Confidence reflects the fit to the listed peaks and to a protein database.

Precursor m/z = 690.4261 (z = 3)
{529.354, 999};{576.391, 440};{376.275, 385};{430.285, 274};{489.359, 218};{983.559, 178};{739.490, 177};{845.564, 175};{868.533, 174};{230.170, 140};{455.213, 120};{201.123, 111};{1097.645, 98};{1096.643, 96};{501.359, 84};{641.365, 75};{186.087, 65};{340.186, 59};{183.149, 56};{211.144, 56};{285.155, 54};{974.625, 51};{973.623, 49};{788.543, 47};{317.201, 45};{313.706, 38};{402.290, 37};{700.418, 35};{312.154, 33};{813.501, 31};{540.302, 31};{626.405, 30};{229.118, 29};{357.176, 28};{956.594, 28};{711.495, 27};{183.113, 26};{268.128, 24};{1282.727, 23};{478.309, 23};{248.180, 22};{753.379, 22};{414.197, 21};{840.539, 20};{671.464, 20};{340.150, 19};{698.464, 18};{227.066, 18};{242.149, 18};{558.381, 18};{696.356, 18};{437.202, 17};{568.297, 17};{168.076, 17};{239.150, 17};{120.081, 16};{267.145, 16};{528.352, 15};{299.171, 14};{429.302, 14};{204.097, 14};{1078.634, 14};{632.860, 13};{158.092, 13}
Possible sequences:
#1 [TMT6plex]-SLVPLEDLQGVLSLK[TMT6plex] (0.99)
Calculated monoisotopic mass: 2068.2549 Da
Bond coverage: 13 of 14
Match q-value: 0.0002
Protein match: Ryanodine receptor (RyR, Q24498)
Observed mass: 2068.256 Da
Order not fixed by the main ion series: V11-L12
Identified fragments:
mz,ion
529.354,b3
576.391,y3
376.275,y1
430.285,b2
489.359,y2
983.559,b7
739.490,b5
845.564,y6
868.533,b6
230.170,tag ion
455.213,internal PLED
201.123,internal LS
1097.645,b8 M+1
1096.643,b8
501.359,a3
186.087,internal QG
340.186,internal PLE
183.149,internal PL-CO
211.144,internal PL
285.155,internal QGV
974.625,y7 M+1
973.623,y7
788.543,y5
317.201,b1
402.290,a2
626.405,b4
229.118,internal DL
357.176,internal DLQ
956.594,y7-NH3
711.495,a5
183.113,internal LS-H2O
478.309,y7-H2O++
414.197,internal DLQG
840.539,a6
671.464,y4-H2O
242.149,internal LQ
558.381,y3-H2O
696.356,internal PLEDLQ
568.297,internal PLEDL
299.171,internal LQG
1078.634,b8-H2O
158.092,internal QG-CO

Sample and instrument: In terms of species, the sample is from Drosophila melanogaster. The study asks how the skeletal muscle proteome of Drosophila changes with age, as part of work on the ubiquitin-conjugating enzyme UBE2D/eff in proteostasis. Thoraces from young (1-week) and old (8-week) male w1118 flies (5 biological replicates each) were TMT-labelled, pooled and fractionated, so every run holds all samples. Recorded for this sample: run type: fraction series; strain: w1118; material: thorax (skeletal muscle), male; mixed conditions: age 1 week and 8 weeks; fraction: 9. Protease: trypsin. Acquisition details: instrument Orbitrap Fusion, fragmentation HCD.